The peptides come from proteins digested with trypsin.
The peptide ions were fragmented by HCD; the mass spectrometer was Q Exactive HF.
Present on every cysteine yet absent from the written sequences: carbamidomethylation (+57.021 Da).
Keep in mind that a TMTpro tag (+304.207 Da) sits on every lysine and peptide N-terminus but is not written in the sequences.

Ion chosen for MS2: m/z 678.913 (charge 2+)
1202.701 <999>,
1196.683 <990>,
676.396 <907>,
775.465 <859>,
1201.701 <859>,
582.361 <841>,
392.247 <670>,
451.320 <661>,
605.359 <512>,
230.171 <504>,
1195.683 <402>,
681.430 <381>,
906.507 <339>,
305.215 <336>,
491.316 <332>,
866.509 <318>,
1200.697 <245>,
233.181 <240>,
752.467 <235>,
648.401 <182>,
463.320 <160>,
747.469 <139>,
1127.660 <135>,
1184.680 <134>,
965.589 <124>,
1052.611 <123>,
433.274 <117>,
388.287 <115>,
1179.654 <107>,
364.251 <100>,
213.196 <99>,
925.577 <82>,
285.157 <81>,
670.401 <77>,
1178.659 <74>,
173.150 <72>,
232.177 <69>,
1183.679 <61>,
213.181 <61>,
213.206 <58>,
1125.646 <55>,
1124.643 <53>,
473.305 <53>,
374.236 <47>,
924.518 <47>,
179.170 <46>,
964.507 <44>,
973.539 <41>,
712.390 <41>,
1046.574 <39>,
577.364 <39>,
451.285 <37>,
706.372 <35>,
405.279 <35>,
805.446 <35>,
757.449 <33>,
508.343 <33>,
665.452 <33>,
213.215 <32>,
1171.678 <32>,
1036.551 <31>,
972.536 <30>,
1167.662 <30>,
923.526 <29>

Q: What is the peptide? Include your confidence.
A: {"SVNAVMK": "99%"}

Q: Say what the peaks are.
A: internal VNA at 285.157 | intact tag at 305.215 | a1 at 364.251 | b1 at 392.247 | y1 at 451.320 | a2 at 463.320 | b2-H2O at 473.305 | b2 at 491.316 | a3 at 577.364 | y2 at 582.361 | b3 at 605.359 | a4 at 648.401 | p-NH3^2 at 670.401 | b4 at 676.396 | y3 at 681.430 | a5 at 747.469 | y4 at 752.467 | b5-H2O at 757.449 | b5 at 775.465 | y5 at 866.509 | b6 at 906.507

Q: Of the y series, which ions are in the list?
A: y1, y2, y3, y4 and y5.

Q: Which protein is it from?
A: T-complex protein 1 subunit delta (CCT4, P50991), residues 187 to 193.